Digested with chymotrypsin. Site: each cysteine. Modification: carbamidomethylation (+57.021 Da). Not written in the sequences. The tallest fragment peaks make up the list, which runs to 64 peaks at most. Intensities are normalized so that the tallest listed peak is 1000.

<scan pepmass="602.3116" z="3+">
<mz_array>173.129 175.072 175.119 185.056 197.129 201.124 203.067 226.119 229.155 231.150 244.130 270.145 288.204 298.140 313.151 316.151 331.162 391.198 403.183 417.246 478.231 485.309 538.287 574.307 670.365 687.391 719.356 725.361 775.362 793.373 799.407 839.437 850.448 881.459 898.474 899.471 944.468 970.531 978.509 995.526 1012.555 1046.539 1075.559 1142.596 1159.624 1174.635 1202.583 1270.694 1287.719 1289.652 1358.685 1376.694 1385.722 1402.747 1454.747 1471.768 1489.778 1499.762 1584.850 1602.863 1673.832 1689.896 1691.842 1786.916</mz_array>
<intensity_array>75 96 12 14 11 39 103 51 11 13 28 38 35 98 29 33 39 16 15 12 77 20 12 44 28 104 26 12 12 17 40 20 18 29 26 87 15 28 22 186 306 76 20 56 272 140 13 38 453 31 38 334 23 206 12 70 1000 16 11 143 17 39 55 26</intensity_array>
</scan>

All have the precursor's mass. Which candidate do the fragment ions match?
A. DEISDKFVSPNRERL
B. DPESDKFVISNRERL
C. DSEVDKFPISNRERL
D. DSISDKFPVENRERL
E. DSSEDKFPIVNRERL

Chosen: D (DSISDKFPVENRERL). Matching b and y ions: 6 for A, 5 for B, 7 for C, 15 for D and 7 for E.

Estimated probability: 0.99
Annotation: {"y2 +RL": 288.204, "y3 +E": 417.246, "y5 +NR": 687.391, "y8 +PVE": 1012.555, "y9 +F": 1159.624, "y10 +K": 1287.719, "y11 +D": 1402.747, "y12 +S": 1489.778, "y13 +I": 1602.863, "y14 +S": 1689.896, "b2 +DS": 203.067, "b3 +I": 316.151, "b4 +S": 403.183, "b7 +DKF": 793.373, "b14": 1673.832, "y5-NH3": 670.365, "y6-NH3": 799.407, "y7-NH3": 898.474, "y8-NH3": 995.526, "y9-NH3": 1142.596, "y10-NH3": 1270.694, "y11-NH3": 1385.722, "y12-H2O": 1471.768, "y13-H2O": 1584.850, "b2-H2O": 185.056, "b3-H2O": 298.140, "b7-H2O": 775.362, "a2": 175.072, "int. SI-CO": 173.129, "int. PV": 197.129, "int. SI": 201.124, "int. DK": 244.130, "int. SDK-H2O": 313.151, "int. SDK": 331.162, "int. DKF": 391.198, "int. SDKF": 478.231, "int. PVENRE": 725.361}